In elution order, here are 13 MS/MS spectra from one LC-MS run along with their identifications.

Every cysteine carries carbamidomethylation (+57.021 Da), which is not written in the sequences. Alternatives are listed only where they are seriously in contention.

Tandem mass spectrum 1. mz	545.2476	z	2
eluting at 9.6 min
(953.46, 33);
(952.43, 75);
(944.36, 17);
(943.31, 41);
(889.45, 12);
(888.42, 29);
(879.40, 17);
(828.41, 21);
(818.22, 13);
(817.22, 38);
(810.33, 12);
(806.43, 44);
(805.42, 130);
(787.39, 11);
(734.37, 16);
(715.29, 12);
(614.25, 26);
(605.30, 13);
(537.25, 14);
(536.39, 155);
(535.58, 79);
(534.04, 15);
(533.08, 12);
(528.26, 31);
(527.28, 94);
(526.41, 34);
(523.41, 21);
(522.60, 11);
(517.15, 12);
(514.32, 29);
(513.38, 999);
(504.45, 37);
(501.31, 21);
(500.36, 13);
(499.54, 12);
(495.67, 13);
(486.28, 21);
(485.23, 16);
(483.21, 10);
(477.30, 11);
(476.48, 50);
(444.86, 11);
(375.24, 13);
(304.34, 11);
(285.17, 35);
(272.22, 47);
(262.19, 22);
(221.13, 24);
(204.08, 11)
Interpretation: HM[+15.9949]AEETLDK (prob. 99%)
Assigned peaks: 262.19 -> y2, 285.17 -> b2, 485.23 -> b4, 536.39 -> p-H2O^2, 614.25 -> b5, 805.42 -> y7, 806.43 -> y7 iso1, 828.41 -> b7, 943.31 -> b8, 944.36 -> b8 iso1, 952.43 -> y8, 953.46 -> y8 iso1

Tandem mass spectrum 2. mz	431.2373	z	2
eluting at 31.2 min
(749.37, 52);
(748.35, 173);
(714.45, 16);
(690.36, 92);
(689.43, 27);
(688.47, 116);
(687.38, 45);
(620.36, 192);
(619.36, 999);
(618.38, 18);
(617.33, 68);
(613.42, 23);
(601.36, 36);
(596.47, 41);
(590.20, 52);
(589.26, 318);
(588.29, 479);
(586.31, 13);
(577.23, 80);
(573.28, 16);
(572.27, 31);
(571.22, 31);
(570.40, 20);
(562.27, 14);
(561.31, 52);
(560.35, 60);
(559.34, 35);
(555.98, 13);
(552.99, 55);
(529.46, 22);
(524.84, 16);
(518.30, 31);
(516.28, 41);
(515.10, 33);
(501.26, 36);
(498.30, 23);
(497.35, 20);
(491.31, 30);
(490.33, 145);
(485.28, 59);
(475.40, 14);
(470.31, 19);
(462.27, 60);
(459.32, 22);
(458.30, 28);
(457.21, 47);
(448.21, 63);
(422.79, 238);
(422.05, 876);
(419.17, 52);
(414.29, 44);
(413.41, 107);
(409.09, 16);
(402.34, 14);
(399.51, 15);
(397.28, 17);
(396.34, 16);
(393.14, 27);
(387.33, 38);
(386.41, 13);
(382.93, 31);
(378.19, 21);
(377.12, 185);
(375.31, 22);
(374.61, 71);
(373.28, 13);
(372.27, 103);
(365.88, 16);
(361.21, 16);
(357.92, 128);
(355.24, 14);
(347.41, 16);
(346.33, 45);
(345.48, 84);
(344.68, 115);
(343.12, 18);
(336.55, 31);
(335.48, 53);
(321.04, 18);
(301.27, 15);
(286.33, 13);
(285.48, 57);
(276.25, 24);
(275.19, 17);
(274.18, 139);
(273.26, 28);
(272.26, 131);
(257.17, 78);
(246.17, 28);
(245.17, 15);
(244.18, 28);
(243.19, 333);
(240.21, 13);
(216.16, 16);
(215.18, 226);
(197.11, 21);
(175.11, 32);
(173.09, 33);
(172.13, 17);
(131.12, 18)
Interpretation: IEELTTR (prob. 95%)
Assigned peaks: 175.11 -> y1, 215.18 -> a2, 243.19 -> b2, 276.25 -> y2, 372.27 -> b3, 373.28 -> b3 iso1, 377.12 -> y3, 378.19 -> y3 iso1, 422.05 -> p-H2O^2, 485.28 -> b4, 490.33 -> y4, 491.31 -> y4 iso1, 601.36 -> y5-H2O, 619.36 -> y5, 620.36 -> y5 iso1, 687.38 -> b6, 748.35 -> y6, 749.37 -> y6 iso1

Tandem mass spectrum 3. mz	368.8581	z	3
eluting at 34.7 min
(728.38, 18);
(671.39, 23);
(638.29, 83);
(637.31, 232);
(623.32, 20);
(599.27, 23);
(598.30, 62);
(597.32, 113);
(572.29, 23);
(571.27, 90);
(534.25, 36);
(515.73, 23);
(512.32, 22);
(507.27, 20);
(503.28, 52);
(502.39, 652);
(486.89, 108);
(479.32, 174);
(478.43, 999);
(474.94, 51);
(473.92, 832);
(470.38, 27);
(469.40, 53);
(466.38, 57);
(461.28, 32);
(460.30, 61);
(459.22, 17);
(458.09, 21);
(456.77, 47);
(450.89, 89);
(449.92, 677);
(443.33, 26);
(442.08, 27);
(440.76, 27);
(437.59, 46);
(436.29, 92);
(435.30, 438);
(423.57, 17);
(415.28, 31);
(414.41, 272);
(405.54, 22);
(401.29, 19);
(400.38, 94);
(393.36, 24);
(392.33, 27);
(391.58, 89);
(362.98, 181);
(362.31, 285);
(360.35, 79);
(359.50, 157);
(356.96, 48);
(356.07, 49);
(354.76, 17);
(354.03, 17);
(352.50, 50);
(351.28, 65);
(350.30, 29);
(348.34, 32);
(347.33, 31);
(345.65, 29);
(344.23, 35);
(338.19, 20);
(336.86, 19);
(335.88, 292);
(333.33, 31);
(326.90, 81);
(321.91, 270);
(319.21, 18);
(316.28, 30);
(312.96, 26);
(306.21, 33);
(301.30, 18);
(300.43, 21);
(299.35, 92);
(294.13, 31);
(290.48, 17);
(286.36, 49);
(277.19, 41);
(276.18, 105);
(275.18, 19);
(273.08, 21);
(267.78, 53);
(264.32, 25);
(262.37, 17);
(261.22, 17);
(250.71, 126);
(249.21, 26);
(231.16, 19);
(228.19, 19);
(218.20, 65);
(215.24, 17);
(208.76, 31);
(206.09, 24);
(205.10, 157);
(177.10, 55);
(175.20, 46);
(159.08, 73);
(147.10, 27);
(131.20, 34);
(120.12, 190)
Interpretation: TGFQHVPYR (prob. 99%)
Assigned peaks: 120.12 -> imm F, 159.08 -> b2, 175.20 -> y1, 306.21 -> b3, 326.90 -> b6-H2O^2, 335.88 -> b6^2, 362.98 -> p-H2O^3, 400.38 -> y6^2, 435.30 -> y3, 436.29 -> y3 iso1, 473.92 -> y7^2, 502.39 -> y8^2, 534.25 -> y4, 571.27 -> b5, 572.29 -> b5 iso1, 671.39 -> y5

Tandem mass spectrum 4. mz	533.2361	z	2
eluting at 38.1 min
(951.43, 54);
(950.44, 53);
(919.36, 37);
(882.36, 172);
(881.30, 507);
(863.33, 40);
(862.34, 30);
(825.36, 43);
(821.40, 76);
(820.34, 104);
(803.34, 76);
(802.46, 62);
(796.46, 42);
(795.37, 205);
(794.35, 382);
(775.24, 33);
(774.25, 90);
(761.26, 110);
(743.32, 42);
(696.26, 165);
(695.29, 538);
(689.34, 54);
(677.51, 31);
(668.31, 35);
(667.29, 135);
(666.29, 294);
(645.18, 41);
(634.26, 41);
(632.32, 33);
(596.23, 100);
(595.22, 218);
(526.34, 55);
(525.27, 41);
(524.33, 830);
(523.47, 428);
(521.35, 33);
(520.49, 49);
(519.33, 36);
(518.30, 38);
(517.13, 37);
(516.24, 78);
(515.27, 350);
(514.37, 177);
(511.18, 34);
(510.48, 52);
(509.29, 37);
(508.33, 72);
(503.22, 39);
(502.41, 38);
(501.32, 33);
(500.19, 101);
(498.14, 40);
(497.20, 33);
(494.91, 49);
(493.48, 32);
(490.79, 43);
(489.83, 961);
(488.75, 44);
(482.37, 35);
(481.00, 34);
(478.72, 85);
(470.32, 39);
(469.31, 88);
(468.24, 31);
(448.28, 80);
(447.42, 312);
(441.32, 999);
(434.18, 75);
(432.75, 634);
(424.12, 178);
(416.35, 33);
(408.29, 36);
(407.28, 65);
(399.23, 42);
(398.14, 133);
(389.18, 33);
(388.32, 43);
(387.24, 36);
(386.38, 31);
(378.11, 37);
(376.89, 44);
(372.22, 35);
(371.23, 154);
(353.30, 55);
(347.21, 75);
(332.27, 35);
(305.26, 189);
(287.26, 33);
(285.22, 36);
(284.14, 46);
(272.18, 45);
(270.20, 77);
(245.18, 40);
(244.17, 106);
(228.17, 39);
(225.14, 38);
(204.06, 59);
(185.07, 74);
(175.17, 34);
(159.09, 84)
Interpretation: SPWCTETGK (prob. 99%)
Assigned peaks: 159.09 -> imm W, 185.07 -> b2, 204.06 -> y2, 305.26 -> y3, 371.23 -> b3, 372.22 -> b3 iso1, 434.18 -> y4, 441.32 -> y7^2, 489.83 -> y8^2, 524.33 -> p-H2O^2, 632.32 -> b5, 695.29 -> y6, 696.26 -> y6 iso1, 743.32 -> b6-H2O, 761.26 -> b6, 862.34 -> b7, 863.33 -> y7-H2O, 881.30 -> y7, 882.36 -> y7 iso1, 919.36 -> b8

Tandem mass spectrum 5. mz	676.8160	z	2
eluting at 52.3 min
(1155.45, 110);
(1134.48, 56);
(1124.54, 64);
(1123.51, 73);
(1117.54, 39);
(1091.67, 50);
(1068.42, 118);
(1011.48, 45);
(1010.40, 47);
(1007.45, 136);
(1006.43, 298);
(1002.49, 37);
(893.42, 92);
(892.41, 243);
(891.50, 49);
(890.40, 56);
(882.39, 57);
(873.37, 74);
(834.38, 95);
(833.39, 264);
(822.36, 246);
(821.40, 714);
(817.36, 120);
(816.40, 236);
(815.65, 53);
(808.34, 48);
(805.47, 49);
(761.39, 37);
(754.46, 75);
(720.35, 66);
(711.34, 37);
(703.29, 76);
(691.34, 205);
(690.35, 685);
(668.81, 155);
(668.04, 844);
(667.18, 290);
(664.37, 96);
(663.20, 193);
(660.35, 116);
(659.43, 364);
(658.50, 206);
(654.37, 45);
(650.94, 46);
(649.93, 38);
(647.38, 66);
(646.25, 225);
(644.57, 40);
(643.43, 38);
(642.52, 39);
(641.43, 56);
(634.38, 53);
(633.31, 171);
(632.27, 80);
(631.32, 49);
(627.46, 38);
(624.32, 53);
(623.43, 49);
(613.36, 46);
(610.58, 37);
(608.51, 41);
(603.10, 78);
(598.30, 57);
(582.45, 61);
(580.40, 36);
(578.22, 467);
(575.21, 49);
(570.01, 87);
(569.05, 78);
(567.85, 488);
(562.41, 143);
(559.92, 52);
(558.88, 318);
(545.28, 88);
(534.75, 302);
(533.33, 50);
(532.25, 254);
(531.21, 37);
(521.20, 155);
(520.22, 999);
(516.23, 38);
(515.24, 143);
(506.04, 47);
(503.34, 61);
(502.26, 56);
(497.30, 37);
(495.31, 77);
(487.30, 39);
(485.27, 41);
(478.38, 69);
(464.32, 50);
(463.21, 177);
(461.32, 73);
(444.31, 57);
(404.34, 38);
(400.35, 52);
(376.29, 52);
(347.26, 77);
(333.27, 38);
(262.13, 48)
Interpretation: FAQNAMGIGSNDK (prob. 99%)
Assigned peaks: 262.13 -> y2, 347.26 -> b3, 376.29 -> y3, 461.32 -> b4, 463.21 -> y4, 464.32 -> y4 iso1, 502.26 -> y5-H2O, 515.24 -> b5-NH3, 516.23 -> b5-NH3 iso1, 520.22 -> y5, 521.20 -> y5 iso1, 532.25 -> b5, 533.33 -> b5 iso1, 558.88 -> y11-H2O^2, 567.85 -> y11^2, 633.31 -> y6, 634.38 -> y6 iso1, 646.25 -> b6-NH3, 647.38 -> b6-NH3 iso1, 663.20 -> b6, 664.37 -> b6 iso1, 668.04 -> p-H2O^2, 690.35 -> y7, 691.34 -> y7 iso1, 703.29 -> b7-NH3, 720.35 -> b7, 816.40 -> b8-NH3, 817.36 -> b8-NH3 iso1, 821.40 -> y8, 822.36 -> y8 iso1, 833.39 -> b8, 834.38 -> b8 iso1, 873.37 -> b9-NH3, 890.40 -> b9, 892.41 -> y9, 893.42 -> y9 iso1, 1006.43 -> y10, 1007.45 -> y10 iso1, 1134.48 -> y11

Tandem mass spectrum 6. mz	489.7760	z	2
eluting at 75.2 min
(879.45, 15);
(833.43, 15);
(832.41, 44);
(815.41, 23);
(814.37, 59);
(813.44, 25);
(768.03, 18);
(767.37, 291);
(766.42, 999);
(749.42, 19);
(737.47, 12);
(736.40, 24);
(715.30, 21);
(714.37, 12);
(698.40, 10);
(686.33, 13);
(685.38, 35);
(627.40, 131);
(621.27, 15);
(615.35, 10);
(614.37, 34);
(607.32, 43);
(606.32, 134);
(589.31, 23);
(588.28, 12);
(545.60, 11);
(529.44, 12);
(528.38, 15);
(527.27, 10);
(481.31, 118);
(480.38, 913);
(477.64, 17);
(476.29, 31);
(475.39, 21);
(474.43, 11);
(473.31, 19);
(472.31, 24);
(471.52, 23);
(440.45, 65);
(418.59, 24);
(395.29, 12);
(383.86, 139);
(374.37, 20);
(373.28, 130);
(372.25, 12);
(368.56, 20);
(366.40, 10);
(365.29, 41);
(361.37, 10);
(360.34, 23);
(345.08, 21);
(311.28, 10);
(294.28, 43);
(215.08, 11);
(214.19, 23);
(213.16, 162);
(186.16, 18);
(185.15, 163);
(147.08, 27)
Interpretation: VICLQAFK (prob. 99%)
Assigned peaks: 147.08 -> y1, 185.15 -> a2, 213.16 -> b2, 294.28 -> y2, 365.29 -> y3, 366.40 -> y3 iso1, 373.28 -> b3, 374.37 -> b3 iso1, 383.86 -> y6^2, 440.45 -> y7^2, 476.29 -> y4-NH3, 480.38 -> p-H2O^2, 589.31 -> y5-NH3, 606.32 -> y5, 607.32 -> y5 iso1, 614.37 -> b5, 615.35 -> b5 iso1, 685.38 -> b6, 686.33 -> b6 iso1, 766.42 -> y6, 767.37 -> y6 iso1, 814.37 -> b7-H2O, 832.41 -> b7, 833.43 -> b7 iso1

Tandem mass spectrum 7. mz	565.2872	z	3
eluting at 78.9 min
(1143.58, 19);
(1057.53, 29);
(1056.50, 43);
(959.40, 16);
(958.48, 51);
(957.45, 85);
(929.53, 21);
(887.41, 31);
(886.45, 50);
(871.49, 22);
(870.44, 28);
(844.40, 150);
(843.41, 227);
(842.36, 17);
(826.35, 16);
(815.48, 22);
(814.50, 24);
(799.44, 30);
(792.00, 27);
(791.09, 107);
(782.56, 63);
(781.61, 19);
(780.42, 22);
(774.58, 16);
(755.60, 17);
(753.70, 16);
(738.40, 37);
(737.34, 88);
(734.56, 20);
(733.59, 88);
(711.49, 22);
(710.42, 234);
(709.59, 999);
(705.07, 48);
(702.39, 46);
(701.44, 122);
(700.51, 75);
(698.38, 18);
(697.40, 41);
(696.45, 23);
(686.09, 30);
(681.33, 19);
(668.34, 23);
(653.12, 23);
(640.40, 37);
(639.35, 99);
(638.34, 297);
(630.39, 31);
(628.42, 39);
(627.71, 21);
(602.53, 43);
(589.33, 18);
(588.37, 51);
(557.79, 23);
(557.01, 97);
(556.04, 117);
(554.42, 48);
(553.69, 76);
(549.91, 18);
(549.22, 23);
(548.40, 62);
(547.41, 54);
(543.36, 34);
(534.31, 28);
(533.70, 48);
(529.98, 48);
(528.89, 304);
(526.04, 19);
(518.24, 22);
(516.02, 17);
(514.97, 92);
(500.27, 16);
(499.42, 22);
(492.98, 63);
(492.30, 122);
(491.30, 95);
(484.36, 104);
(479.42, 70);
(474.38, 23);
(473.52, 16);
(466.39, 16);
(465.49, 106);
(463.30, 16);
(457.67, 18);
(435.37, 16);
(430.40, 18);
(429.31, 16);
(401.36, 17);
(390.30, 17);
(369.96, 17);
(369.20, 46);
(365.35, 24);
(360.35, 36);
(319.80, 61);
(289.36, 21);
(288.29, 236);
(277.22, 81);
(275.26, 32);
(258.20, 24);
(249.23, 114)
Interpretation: LYYKEPYVFTDQK (prob. 99%)
Assigned peaks: 249.23 -> a2, 258.20 -> y2-NH3, 275.26 -> y2, 277.22 -> b2, 369.20 -> y6^2, 479.42 -> b7^2, 491.30 -> y4, 499.42 -> y8^2, 528.89 -> b8^2, 602.53 -> b9^2, 638.34 -> y5, 639.35 -> y5 iso1, 697.40 -> b5, 698.38 -> b5 iso1, 701.44 -> b11-H2O^2, 709.59 -> y11^2, 737.34 -> y6, 738.40 -> y6 iso1, 791.09 -> y12^2, 957.45 -> b7, 958.48 -> b7 iso1, 1056.50 -> b8, 1057.53 -> b8 iso1

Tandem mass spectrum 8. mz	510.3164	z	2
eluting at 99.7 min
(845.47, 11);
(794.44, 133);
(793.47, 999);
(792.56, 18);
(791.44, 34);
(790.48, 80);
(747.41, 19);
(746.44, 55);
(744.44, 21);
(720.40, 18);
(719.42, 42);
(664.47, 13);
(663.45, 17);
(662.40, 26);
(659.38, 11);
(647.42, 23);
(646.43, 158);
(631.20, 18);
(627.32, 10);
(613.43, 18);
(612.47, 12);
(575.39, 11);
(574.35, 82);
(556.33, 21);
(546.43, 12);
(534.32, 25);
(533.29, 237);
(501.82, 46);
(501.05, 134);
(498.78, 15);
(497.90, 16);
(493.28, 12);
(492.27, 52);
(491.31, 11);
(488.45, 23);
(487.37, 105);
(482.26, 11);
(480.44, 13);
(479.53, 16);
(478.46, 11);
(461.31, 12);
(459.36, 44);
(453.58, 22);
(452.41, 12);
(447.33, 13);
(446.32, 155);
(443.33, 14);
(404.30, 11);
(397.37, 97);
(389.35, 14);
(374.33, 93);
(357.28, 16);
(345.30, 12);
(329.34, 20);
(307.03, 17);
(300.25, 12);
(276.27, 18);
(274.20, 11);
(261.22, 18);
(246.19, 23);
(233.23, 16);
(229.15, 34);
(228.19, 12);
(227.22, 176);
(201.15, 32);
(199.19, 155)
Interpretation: LIFISGITR (prob. 99%)
Assigned peaks: 199.19 -> a2, 227.22 -> b2, 374.33 -> b3, 397.37 -> y7^2, 446.32 -> y4, 447.33 -> y4 iso1, 459.36 -> a4, 487.37 -> b4, 488.45 -> b4 iso1, 533.29 -> y5, 534.32 -> y5 iso1, 556.33 -> b5-H2O, 574.35 -> b5, 575.39 -> b5 iso1, 646.43 -> y6, 647.42 -> y6 iso1, 744.44 -> b7, 793.47 -> y7, 794.44 -> y7 iso1

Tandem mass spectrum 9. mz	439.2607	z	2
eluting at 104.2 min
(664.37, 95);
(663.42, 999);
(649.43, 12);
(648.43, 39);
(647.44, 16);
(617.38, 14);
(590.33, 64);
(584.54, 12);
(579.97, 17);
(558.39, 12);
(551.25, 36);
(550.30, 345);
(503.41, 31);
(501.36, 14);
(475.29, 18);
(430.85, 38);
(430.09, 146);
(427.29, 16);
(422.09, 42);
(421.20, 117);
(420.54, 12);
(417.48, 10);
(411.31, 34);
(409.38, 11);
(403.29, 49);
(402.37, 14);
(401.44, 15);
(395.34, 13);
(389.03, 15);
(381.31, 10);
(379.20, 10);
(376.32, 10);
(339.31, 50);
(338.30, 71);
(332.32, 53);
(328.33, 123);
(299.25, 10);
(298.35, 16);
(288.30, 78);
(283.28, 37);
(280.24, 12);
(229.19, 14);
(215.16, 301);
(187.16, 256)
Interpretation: TLIFDLR (prob. 99%)
Assigned peaks: 187.16 -> a2, 215.16 -> b2, 288.30 -> y2, 328.33 -> b3, 332.32 -> y5^2, 403.29 -> y3, 430.09 -> p-H2O^2, 550.30 -> y4, 551.25 -> y4 iso1, 590.33 -> b5, 663.42 -> y5, 664.37 -> y5 iso1

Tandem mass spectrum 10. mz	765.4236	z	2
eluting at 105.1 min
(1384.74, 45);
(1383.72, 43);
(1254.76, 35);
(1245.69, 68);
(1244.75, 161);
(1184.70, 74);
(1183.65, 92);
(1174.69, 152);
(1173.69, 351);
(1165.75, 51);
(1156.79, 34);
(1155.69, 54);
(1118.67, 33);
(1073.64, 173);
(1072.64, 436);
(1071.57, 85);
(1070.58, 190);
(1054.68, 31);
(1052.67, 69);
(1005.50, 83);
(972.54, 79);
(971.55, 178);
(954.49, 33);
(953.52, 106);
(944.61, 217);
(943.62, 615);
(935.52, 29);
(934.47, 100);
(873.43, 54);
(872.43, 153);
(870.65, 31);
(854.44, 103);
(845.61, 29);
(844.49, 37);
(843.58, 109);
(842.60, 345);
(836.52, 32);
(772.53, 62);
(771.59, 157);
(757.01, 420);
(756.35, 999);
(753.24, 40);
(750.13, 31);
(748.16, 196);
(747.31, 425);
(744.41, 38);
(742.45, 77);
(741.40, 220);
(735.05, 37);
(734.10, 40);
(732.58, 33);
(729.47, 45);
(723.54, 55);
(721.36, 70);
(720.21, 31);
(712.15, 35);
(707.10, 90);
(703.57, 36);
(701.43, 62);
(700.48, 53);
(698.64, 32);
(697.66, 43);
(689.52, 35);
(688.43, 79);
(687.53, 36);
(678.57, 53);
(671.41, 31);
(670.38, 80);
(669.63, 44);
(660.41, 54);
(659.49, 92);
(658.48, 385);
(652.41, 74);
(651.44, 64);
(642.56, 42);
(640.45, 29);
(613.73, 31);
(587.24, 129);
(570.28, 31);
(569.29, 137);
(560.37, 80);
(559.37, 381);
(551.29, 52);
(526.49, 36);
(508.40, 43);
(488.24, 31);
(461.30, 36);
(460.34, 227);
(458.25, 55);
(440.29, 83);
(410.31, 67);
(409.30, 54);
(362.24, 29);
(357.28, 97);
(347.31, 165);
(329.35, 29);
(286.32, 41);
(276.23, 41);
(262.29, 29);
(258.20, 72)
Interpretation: VGEATETALVVLAEK (prob. 99%)
Assigned peaks: 276.23 -> y2, 286.32 -> b3, 347.31 -> y3, 357.28 -> b4, 440.29 -> b5-H2O, 458.25 -> b5, 460.34 -> y4, 461.30 -> y4 iso1, 559.37 -> y5, 560.37 -> y5 iso1, 569.29 -> b6-H2O, 587.24 -> b6, 640.45 -> y6-H2O, 658.48 -> y6, 659.49 -> y6 iso1, 670.38 -> b7-H2O, 671.41 -> b7-H2O iso1, 688.43 -> b7, 689.52 -> b7 iso1, 707.10 -> y14-H2O^2, 741.40 -> b8-H2O, 742.45 -> b8-H2O iso1, 756.35 -> p-H2O^2, 771.59 -> y7, 772.53 -> y7 iso1, 842.60 -> y8, 843.58 -> y8 iso1, 854.44 -> b9-H2O, 872.43 -> b9, 873.43 -> b9 iso1, 943.62 -> y9, 944.61 -> y9 iso1, 953.52 -> b10-H2O, 954.49 -> b10-H2O iso1, 971.55 -> b10, 972.54 -> b10 iso1, 1052.67 -> b11-H2O, 1054.68 -> y10-H2O, 1070.58 -> b11, 1071.57 -> b11 iso1, 1072.64 -> y10, 1073.64 -> y10 iso1, 1165.75 -> b12-H2O, 1173.69 -> y11, 1174.69 -> y11 iso1, 1183.65 -> b12, 1184.70 -> b12 iso1, 1244.75 -> y12, 1245.69 -> y12 iso1, 1254.76 -> b13, 1383.72 -> b14, 1384.74 -> b14 iso1

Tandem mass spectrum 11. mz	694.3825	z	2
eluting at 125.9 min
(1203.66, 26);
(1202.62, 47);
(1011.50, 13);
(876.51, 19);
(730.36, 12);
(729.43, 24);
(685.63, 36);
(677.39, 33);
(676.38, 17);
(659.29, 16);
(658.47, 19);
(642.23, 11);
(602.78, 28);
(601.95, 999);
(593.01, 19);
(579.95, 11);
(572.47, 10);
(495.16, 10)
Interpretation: ANPNDFATLLLAK (prob. 90%)
Assigned peaks: 495.16 -> b5-NH3, 601.95 -> y11^2, 642.23 -> b6-NH3, 685.63 -> p-H2O^2, 729.43 -> y7, 1202.62 -> y11, 1203.66 -> y11 iso1

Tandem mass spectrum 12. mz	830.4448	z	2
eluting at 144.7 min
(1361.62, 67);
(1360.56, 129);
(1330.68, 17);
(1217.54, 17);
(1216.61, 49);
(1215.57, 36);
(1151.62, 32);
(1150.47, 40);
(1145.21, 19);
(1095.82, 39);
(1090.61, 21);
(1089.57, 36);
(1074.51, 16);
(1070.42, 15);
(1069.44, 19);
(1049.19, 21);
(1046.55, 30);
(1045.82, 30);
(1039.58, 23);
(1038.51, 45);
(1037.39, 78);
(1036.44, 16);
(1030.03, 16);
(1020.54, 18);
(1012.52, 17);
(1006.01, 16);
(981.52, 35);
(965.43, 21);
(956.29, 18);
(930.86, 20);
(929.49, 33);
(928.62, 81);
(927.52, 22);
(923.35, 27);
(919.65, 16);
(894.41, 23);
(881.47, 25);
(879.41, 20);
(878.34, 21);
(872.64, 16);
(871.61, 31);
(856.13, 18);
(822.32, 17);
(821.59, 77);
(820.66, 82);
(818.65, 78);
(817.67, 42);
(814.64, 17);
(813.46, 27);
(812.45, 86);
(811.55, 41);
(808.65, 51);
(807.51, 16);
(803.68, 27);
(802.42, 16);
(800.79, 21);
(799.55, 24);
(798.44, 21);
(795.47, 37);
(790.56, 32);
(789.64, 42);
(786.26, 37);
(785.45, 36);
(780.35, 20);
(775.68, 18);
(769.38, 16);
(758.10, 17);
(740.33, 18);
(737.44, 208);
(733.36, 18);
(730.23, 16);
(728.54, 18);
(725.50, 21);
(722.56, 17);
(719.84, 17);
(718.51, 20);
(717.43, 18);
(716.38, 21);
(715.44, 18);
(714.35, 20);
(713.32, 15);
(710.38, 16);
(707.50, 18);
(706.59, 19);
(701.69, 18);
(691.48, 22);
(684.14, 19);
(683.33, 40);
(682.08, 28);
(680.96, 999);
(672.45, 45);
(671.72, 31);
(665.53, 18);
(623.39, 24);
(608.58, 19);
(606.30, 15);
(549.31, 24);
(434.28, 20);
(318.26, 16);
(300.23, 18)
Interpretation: SVIPIINTCIDGMVK (prob. 99%)
Assigned peaks: 434.28 -> y4, 549.31 -> y5, 623.39 -> b6, 680.96 -> y12^2, 737.44 -> b7 or y13^2, 923.35 -> y8, 981.52 -> b9-NH3, 1037.39 -> y9, 1038.51 -> y9 iso1, 1150.47 -> y10, 1151.62 -> y10 iso1, 1360.56 -> y12, 1361.62 -> y12 iso1

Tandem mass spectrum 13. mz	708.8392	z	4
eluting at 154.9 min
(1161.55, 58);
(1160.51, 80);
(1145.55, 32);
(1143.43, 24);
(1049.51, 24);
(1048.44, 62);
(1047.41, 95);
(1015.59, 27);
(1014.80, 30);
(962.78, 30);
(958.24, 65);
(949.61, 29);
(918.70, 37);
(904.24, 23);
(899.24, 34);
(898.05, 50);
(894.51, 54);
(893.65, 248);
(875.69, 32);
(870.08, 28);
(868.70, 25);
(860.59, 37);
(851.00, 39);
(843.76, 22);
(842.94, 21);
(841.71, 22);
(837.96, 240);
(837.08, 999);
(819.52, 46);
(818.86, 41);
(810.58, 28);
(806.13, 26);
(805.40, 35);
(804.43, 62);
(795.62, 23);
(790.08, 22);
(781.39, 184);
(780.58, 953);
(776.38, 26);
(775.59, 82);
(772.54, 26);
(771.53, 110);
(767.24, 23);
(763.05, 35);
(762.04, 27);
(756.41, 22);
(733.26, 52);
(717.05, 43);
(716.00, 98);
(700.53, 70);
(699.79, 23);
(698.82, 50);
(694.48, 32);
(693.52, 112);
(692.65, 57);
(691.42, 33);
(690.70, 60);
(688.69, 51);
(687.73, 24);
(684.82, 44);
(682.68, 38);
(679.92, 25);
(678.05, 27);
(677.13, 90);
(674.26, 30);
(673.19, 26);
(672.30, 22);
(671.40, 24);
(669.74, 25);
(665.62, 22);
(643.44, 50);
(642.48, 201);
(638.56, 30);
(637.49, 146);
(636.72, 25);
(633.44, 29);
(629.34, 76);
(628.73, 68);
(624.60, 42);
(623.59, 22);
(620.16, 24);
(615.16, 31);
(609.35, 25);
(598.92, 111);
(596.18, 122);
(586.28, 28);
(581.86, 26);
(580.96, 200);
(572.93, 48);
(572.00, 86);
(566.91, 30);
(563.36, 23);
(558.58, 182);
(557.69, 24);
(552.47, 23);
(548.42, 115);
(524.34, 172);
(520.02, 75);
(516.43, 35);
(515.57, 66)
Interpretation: KIDNDFANELIEFSTGYEHGEYIK (prob. 99%)
Assigned peaks: 524.34 -> b9^2, 548.42 -> y9^2, 558.58 -> y14^3, 580.96 -> b10^2, 586.28 -> b5, 596.18 -> y15^3, 598.92 -> y10^2, 609.35 -> y5, 637.49 -> b11^2, 642.48 -> y11^2, 677.13 -> y17^3, 716.00 -> y12^2, 733.26 -> b6, 771.53 -> y13-H2O^2, 775.59 -> b13^2, 780.58 -> y13^2, 804.43 -> b7, 805.40 -> b7 iso1, 837.08 -> y14^2, 893.65 -> y15^2, 1047.41 -> b9, 1048.44 -> b9 iso1, 1160.51 -> b10, 1161.55 -> b10 iso1

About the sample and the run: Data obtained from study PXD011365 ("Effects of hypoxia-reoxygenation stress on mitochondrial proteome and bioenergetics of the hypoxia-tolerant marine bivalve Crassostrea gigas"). The sample under study is from Magallana gigas. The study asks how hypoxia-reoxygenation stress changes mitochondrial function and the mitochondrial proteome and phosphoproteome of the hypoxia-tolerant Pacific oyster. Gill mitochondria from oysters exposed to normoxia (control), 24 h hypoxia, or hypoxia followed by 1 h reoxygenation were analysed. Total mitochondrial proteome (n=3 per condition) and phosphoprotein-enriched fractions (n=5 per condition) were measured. The sample: material: gill mitochondria; extract: phosphoprotein-enriched mitochondrial proteins. Peptides were generated by digestion with trypsin. Fragmentation: CID. Fragment tolerance: 0.5 m/z.